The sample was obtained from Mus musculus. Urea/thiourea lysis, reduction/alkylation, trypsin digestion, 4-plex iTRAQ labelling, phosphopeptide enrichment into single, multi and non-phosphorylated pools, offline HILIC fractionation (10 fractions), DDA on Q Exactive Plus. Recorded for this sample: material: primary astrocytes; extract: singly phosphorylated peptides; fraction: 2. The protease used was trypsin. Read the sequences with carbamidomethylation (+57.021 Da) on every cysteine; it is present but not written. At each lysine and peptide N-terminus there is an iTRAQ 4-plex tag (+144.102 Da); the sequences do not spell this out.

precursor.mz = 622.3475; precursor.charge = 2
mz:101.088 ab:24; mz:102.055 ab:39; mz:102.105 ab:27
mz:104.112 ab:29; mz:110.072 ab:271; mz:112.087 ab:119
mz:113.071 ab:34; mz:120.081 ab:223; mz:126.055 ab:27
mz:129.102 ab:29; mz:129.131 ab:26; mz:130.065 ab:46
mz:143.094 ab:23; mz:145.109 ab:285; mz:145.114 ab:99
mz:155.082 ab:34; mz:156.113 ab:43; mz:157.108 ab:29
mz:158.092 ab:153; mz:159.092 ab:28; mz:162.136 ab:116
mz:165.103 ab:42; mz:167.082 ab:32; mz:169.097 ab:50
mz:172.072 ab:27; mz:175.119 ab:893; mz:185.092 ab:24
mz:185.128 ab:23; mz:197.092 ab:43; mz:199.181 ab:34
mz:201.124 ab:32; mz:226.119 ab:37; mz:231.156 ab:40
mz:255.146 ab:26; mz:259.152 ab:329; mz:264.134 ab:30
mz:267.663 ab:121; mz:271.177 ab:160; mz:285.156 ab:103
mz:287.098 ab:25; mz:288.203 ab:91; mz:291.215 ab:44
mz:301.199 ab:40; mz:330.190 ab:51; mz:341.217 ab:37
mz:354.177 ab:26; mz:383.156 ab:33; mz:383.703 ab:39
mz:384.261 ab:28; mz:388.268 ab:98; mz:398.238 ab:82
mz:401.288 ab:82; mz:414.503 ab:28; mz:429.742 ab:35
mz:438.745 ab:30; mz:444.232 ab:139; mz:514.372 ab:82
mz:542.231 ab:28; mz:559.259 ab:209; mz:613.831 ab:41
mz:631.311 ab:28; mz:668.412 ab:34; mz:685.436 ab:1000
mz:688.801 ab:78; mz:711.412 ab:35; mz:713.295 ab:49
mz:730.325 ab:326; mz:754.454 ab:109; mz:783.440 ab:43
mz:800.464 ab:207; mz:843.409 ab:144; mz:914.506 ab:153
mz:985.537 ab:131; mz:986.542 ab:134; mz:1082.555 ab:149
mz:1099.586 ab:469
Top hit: NANN[Deamidated]GNLLLR, 99%
Elemental formula: C49[13C]3H90N17[15N]O17
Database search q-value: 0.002
Protein: Lupus La protein homolog (Ssb, P32067)
Location: 287-296
Order not fixed by the main ion series: G5-N6
What each peak is:
112.09,R-17 immonium
145.11,cleaved tag
157.11,y1-18
158.09,y1-17
172.07,int GN
175.12,y1
231.16,a1
259.15,b1
271.18,y2-17
285.16,int GNL
287.10,int NN[Deamidated]G
288.20,y2
330.19,b2
341.22,int NLL
384.26,y3-17
398.24,int GNLL
401.29,y3
444.23,b3
514.37,y4
542.23,b4-17
559.26,b4
613.83,p-17^2
668.41,y6-17
685.44,y6
713.30,b6-17
730.33,b6
783.44,y7-17
800.46,y7
843.41,b7
914.51,y8
985.54,y9
986.54,y9 13C